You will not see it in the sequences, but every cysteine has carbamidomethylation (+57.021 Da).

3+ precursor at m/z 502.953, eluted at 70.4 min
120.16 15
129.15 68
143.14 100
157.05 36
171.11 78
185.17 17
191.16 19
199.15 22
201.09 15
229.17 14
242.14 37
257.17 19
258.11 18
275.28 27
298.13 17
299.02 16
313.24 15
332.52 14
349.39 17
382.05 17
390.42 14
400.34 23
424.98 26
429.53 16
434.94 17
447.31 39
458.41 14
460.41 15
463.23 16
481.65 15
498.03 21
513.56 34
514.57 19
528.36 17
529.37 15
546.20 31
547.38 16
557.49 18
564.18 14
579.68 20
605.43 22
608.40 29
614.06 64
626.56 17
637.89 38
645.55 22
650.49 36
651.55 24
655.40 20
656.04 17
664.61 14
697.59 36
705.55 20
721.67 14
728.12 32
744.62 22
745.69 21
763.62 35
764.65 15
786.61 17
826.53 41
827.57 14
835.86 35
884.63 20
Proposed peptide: RFGFAALVVVGDQK [near certain]
Calculated mass: 1505.8354 Da; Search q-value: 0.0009; Protein: Small ribosomal subunit protein uS5 (rpsE, A9W4S3); Protein positions: 39-52; Taxon: Methylorubrum extorquens; Residues whose order the peaks leave open: R1-A6, Q13-K14
Peak annotations: 120.16 immonium F; 129.15 a1 or y1-H2O; 275.28 y2; 390.42 y3; 429.53 y8++; 447.31 y4; 481.65 b9++; 528.36 y5-H2O; 546.20 y5; 645.55 y6; 650.49 b6; 744.62 y7; 763.62 b7; 764.65 b7 M+1

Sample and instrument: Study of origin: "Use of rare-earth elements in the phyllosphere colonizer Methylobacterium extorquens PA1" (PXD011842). Source species: Methylorubrum extorquens PA1. The sample: strain: PA1; material: bacterial cells. The digesting enzyme was trypsin. Setup: Orbitrap Fusion, HCD. Fragment m/z values are accurate only to about 0.5.